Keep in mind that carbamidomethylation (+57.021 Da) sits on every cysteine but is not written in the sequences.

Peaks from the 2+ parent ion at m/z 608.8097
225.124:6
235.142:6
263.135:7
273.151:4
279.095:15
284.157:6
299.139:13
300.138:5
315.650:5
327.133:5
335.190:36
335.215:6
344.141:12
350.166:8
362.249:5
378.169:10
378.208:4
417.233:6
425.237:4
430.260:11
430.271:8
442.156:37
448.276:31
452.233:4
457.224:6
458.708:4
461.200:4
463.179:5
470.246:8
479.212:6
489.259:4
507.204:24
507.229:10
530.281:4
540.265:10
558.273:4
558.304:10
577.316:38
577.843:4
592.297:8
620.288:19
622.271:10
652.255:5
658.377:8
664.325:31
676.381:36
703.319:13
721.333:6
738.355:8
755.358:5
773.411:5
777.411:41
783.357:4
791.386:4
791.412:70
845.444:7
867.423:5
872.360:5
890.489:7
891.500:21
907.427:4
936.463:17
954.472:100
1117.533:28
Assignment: VYYDVELTSK (prob. 99%)
Mods: none | Formula: C56H85N11O19 | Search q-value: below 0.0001 | Observed mass: 1215.605 Da
Peaks accounted for:
mz,ion
235.142,a2
263.135,b2
279.095,internal YD
299.139,internal YY-28
327.133,internal YY
335.190,y3
344.141,internal DVE
430.260,y4-18
442.156,internal YYD
448.276,y4
457.224,internal DVEL
507.204,internal YDVE
577.316,y5
658.377,y6-18
676.381,y6
791.412,y7
936.463,y8-18
954.472,y8
1117.533,y9

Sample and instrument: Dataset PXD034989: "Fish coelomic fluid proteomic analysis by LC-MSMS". The digesting enzyme was trypsin. Instrument of acquisition: timsTOF Pro.